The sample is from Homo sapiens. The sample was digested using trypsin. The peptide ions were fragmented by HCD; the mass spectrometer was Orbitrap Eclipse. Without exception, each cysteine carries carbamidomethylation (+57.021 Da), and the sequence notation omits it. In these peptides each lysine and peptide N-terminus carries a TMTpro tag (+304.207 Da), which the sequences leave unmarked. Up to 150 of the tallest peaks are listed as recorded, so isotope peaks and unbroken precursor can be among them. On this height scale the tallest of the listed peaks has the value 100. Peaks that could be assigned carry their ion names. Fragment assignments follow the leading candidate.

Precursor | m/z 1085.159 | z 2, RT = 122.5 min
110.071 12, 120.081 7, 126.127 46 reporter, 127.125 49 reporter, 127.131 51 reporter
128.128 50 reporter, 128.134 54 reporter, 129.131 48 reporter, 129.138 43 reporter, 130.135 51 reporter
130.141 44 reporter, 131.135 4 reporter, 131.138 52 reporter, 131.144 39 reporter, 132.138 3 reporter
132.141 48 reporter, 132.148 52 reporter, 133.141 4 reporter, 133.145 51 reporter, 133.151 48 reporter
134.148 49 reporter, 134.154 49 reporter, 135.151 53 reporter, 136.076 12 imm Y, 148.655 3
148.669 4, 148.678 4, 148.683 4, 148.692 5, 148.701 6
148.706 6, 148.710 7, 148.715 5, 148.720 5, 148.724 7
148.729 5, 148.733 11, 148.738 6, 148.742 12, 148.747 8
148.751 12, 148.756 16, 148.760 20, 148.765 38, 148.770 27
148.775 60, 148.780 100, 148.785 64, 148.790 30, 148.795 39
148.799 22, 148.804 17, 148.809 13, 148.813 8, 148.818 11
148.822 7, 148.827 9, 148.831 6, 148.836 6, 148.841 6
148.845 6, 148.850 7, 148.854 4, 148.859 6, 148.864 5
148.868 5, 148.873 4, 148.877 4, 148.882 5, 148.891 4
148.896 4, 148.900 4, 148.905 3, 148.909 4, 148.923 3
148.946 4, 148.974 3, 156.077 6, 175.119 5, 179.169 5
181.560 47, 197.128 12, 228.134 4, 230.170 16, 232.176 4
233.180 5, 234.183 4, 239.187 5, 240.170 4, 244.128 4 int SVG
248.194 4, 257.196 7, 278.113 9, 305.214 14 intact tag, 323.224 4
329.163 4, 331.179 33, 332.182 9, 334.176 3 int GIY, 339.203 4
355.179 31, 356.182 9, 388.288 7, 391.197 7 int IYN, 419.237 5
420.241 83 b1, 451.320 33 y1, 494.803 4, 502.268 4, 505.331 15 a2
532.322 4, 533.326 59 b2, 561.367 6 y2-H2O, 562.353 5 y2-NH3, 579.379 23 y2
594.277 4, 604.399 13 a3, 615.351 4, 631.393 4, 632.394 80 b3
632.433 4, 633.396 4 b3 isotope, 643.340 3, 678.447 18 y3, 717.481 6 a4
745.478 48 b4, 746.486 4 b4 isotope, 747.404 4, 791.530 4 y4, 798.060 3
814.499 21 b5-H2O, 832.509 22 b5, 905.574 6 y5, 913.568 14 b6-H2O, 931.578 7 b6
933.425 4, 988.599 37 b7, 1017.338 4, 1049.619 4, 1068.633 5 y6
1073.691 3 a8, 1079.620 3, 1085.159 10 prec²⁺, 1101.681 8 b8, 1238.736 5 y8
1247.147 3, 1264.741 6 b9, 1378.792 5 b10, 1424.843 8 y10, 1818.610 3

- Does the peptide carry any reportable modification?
  Negative.

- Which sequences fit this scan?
  DIVISVGIYNLVQK
Probability correct: 0.99
Alternative assignments: -

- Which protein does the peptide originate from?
  X-ray repair cross-complementing protein 6 (XRCC6, P12956), residues 266 to 279.

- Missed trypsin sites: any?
  Missed sites: 0.

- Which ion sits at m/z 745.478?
  The annotation at m/z 745.478 is b4, which stands for the first 4 residues (DIVI), charge 1+.